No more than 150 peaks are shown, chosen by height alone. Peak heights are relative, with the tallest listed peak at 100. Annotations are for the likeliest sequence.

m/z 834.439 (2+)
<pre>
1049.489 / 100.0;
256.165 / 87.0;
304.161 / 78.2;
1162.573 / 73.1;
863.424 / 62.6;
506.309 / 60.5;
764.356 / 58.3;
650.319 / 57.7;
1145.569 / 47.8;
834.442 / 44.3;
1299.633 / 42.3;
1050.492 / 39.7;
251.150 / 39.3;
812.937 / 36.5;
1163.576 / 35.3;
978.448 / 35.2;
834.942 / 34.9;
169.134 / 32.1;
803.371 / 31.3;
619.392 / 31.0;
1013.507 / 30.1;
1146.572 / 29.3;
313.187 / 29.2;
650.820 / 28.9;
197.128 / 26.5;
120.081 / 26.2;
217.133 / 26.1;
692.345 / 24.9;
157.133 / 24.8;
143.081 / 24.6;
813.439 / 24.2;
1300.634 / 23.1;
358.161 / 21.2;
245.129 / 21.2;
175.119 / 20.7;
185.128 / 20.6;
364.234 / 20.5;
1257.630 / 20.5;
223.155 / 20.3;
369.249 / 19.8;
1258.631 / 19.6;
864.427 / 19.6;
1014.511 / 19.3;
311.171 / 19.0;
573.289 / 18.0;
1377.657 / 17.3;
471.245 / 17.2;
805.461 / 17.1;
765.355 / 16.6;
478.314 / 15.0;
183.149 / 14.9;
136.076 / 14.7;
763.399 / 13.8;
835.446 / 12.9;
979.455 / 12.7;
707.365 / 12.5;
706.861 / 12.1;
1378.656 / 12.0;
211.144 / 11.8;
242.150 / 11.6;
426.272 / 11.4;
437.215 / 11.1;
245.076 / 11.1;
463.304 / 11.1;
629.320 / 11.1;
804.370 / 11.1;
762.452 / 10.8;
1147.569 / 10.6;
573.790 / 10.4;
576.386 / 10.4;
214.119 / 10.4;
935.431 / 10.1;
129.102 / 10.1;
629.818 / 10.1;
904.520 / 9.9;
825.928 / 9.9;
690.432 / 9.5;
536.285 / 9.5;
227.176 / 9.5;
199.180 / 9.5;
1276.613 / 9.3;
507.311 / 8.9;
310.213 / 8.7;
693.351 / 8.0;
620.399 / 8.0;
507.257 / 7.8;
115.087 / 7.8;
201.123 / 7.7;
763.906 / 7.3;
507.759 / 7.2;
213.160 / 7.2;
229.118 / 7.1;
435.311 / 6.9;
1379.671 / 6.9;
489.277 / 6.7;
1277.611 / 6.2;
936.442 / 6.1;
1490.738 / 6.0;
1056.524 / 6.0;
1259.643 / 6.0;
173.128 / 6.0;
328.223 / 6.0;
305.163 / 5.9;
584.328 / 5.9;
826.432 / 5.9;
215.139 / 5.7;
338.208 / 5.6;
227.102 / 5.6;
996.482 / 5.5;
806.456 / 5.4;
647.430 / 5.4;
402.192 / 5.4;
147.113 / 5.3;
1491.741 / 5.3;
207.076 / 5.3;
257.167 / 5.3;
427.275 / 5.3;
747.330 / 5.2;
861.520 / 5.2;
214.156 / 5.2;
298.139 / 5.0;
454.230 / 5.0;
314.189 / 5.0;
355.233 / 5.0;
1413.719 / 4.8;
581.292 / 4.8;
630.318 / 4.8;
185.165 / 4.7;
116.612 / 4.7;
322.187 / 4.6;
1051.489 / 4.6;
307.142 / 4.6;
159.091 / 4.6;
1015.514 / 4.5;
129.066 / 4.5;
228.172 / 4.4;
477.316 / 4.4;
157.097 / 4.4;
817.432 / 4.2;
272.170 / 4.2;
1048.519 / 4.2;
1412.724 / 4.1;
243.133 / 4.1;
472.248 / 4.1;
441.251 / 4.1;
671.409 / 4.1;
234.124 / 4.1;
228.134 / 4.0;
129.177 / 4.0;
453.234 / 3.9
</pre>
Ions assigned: {"115.087": "a1", "120.081": "imm(F)", "143.081": "b1", "157.133": "internal LA-CO", "169.134": "internal VP-CO", "175.119": "y1", "185.128": "internal LA", "197.128": "internal VP", "199.180": "internal LL-CO", "217.133": "internal PF-CO", "223.155": "internal LH-CO", "227.176": "internal LL", "228.172": "a2", "245.076": "internal DE", "245.129": "internal PF", "251.150": "internal LH", "256.165": "b2", "257.167": "b2 isotope", "304.161": "y2", "305.163": "y2 isotope", "322.187": "internal HLA", "364.234": "internal LLH", "369.249": "b3", "437.215": "internal HLAD", "477.316": "internal LLHL", "478.314": "a4", "506.309": "b4", "507.311": "b4 isotope", "619.392": "b5", "620.399": "b5 isotope", "650.319": "y11++", "650.820": "y11++ isotope", "690.432": "b6", "706.861": "y12++", "707.365": "y12++ isotope", "747.330": "y6-NH3", "763.399": "y13++", "763.906": "y13++ isotope", "764.356": "y6", "765.355": "y6 isotope", "805.461": "b7", "825.928": "p-NH3++", "826.432": "p-NH3++ isotope", "834.442": "p++", "834.942": "p++ isotope", "835.446": "p++ 2nd isotope", "863.424": "y7", "864.427": "y7 isotope", "904.520": "b8", "978.448": "y8", "979.455": "y8 isotope", "1049.489": "y9", "1050.492": "y9 isotope", "1051.489": "y9 2nd isotope", "1162.573": "y10", "1163.576": "y10 isotope", "1299.633": "y11", "1300.634": "y11 isotope", "1412.724": "y12", "1413.719": "y12 isotope"}
Call: (+43.01)-VLLHLADVPFTDER, 90%
Elemental formula: C75H118N20O23; Intensity explained: 62%; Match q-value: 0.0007; Protein match: Glutathione transferase (NEMVEDRAFT_v1g192646, A7SR87); Protein's organism: Nematostella vectensis

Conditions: Taxonomy: Nematostella vectensis. Digestion of the proteins employed trypsin. Precursors were fragmented using HCD; instrument: Q Exactive.